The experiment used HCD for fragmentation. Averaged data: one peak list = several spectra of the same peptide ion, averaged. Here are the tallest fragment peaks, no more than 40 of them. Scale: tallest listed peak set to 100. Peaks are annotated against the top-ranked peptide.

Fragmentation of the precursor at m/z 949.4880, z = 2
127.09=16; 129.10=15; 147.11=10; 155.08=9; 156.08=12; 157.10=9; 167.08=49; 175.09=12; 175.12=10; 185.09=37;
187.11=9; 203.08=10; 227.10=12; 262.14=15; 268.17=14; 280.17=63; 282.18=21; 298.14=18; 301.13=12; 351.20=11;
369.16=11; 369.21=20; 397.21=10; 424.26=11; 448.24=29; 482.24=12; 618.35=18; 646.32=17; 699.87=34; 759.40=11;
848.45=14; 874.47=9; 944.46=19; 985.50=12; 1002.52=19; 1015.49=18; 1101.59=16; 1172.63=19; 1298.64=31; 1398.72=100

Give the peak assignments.
* 147.11 = y1 +K
* 262.14 = y2 +D
* 448.24 = y4 +SV
* 618.35 = y6 +GI
* 874.47 = y8 +QQ
* 1002.52 = y9 +Q
* 1101.59 = y10 +V
* 1172.63 = y11 +A
* 1398.72 = y13 +PE
* 699.87 = y13^2+
* 848.45 = y16^2+ +PSL
* 203.08 = b2 +AM
* 129.10 = y1-H2O
* 985.50 = y9-NH3
* 369.16 = b4-H2O
* 482.24 = b5-H2O
* 175.09 = a2
* 157.10 = internal-PS-CO
* 167.08 = internal-PS-H2O
* 185.09 = internal-PS
* 187.11 = internal-SV
* 227.10 = internal-PE
* 298.14 = internal-PEA
* 397.21 = internal-PEAV

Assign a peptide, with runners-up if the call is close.
AMPSLPEAVQQQGISVDK [99%]

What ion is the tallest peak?
m/z 1398.72 = y13; the last 13 residues (PEAVQQQGISVDK), charge 1+.

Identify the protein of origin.
Multidrug resistance protein MdtF (mdtF, P37637), residues 114 to 131.